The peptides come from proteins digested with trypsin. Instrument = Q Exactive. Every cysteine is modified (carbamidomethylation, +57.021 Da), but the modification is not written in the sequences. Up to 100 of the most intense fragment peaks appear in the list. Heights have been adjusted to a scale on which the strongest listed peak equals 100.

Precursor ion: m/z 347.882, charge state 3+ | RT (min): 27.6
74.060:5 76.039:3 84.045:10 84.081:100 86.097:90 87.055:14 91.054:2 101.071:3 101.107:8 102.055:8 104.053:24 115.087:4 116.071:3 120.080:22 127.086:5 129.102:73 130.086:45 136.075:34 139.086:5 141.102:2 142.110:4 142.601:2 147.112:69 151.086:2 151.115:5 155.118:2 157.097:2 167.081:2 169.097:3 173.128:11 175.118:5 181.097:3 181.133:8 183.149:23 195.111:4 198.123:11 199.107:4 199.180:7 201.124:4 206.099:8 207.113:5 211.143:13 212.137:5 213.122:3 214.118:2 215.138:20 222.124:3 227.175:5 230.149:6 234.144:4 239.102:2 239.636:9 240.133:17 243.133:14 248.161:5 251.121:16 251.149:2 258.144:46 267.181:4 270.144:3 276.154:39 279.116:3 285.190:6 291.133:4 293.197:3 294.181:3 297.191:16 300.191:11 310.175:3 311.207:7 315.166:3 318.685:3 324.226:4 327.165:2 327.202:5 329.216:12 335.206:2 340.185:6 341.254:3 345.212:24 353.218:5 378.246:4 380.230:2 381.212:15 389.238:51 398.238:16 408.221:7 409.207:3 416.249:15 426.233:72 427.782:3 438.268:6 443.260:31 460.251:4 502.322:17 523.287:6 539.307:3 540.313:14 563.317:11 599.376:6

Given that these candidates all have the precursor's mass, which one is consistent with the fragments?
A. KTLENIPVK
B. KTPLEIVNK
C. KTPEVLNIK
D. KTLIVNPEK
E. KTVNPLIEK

KTVNPLIEK, listed as E. b and y ions with a match: 3 for A, 4 for B, 4 for C, 4 for D and 12 for E.

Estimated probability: 99%
Assignments:
- y1^2, 74.06
- immonium E-18, 84.05
- immonium K-17, 84.08
- immonium L/I, 86.10
- immonium N, 87.06
- a1, 101.11
- immonium E, 102.06
- y1-18, 129.10
- y1-17, 130.09
- y1, 147.11
- int. TV-28, 173.13
- int. PL-28, 183.15
- int. LI-28, 199.18
- int. TV, 201.12
- int. PL, 211.14
- b2-18, 212.14
- b2-17, 213.12
- int. VN, 214.12
- int. IE-28, 215.14
- int. LI, 227.18
- b2, 230.15
- int. IE, 243.13
- y2-18, 258.14
- y2, 276.15
- y5^2, 300.19
- b3-18, 311.21
- int. TVN, 315.17
- b6-17^2, 318.69
- int. PLI, 324.23
- b6^2, 327.20
- b3, 329.22
- y3, 389.24
- b4-17, 426.23
- int. NPLI, 438.27
- b4, 443.26
- y4, 502.32
- b5-17, 523.29
- b5, 540.31
- y5, 599.38